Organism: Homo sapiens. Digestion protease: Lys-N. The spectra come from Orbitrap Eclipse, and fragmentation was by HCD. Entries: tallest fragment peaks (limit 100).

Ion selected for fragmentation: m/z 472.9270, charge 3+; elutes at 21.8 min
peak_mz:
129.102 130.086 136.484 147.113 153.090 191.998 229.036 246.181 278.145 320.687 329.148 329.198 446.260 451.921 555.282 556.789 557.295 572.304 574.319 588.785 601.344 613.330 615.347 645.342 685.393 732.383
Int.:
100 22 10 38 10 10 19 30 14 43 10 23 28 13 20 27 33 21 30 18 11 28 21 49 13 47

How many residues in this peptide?
13 residues in total.

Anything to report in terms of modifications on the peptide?
No reportable modification.

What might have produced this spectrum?
KAKDELSAQAEVK
Certainty: 0.99
Other candidates: n/a

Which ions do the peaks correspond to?
129.10 y1-H2O
130.09 y1-NH3
147.11 y1
246.18 y2
278.15 b5-NH3++
329.15 internal QAE
446.26 y4
555.28 b5-NH3
557.30 y5-NH3
572.30 b5
574.32 y5
685.39 b6
732.38 y7

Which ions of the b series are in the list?
b5 and b6.

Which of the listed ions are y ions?
y1, y2, y4, y5 and y7.